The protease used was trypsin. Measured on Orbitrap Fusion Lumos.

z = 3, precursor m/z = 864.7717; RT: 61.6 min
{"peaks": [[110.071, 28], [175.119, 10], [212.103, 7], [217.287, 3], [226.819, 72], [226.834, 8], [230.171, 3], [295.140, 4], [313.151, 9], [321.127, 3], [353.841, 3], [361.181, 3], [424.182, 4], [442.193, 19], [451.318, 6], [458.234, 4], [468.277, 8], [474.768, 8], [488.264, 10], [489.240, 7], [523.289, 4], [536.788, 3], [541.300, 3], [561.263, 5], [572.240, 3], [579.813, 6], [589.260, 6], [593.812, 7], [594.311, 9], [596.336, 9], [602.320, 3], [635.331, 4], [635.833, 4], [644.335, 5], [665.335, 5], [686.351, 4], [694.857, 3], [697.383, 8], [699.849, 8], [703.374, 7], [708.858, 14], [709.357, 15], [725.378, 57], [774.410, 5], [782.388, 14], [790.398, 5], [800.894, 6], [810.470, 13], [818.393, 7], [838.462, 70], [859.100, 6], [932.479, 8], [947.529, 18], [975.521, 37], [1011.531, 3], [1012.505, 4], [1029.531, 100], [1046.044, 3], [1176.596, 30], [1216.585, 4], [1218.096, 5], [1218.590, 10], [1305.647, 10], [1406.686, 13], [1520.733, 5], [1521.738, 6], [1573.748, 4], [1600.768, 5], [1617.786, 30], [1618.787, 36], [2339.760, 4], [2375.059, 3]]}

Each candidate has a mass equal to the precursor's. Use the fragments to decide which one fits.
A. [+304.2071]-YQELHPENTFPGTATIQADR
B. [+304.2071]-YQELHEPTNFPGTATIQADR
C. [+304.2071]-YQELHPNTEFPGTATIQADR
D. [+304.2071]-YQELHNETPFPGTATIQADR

C, which is [+304.2071]-YQELHPNTEFPGTATIQADR. Matching b and y ions: 20 for A, 18 for B, 24 for C and 19 for D.

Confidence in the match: 99%
Ions assigned: 175.119 is y1 | 361.181 is y3 | 489.240 is y4 | 602.320 is y5 | 703.374 is y6 | 774.410 is y7 | 932.479 is y9 | 1029.531 is y10 | 1176.596 is y11 | 1305.647 is y12 | 1406.686 is y13 | 1520.733 is y14 | 1617.786 is y15 | 468.277 is b1 | 596.336 is b2 | 725.378 is b3 | 838.462 is b4 | 975.521 is b5 | 488.264 is b5^2 | 536.788 is b6^2 | 593.812 is b7^2 | 644.335 is b8^2 | 708.858 is b9^2 | 782.388 is b10^2 | 686.351 is y6-NH3 | 458.234 is y9-NH3^2 | 1012.505 is y10-NH3 | 1600.768 is y15-NH3 | 635.331 is b8-H2O^2 | 699.849 is b9-H2O^2 | 697.383 is a3 | 810.470 is a4 | 947.529 is a5 | 859.100 is precursor-NH3^3 | 212.103 is int PN | 295.140 is int PNT-H2O | 313.151 is int PNT | 442.193 is int PNTE | 541.300 is int PGTATI | 589.260 is int PNTEF | 110.071 is imm(H) | 594.311 is b7^2 isotope | 635.833 is b8-H2O^2 isotope | 709.357 is b9^2 isotope | 1521.738 is y14 isotope | 1618.787 is y15 isotope